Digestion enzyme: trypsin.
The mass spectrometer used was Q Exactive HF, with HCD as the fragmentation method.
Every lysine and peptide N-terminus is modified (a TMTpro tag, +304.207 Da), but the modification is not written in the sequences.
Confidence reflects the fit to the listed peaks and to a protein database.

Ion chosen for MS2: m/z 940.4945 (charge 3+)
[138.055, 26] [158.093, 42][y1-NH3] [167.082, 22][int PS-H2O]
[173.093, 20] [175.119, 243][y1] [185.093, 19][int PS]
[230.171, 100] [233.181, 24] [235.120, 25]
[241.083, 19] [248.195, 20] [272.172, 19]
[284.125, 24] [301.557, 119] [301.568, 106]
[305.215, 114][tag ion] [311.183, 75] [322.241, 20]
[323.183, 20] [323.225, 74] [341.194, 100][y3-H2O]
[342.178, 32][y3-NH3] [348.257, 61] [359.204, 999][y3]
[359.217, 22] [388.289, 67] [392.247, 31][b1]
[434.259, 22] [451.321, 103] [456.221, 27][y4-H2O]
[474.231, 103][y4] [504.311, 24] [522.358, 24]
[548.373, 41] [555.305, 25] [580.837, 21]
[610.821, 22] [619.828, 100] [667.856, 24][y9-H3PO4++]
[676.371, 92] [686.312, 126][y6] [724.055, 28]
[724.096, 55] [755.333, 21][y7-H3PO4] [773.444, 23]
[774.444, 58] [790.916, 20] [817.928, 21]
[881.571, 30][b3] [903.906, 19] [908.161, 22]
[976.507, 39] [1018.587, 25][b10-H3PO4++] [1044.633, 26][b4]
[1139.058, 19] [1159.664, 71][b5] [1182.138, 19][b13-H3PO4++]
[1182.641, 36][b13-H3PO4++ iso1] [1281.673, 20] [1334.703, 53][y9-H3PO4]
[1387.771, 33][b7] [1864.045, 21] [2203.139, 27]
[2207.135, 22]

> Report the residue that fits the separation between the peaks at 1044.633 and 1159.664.
The peaks are 115.031 apart, matching aspartate (D) with residue mass 115.027.

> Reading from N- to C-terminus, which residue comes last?
The residue is arginine (R).

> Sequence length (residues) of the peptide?
The peptide has 16 residues.

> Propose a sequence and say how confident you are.
SGKYDLDFKS[Phospho]PDDPSR
Posterior probability: 90%
Next best: nothing close

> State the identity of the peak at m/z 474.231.
The ion y4 gives the peak at m/z 474.231; it corresponds to the last 4 residues (DPSR), charge 1+.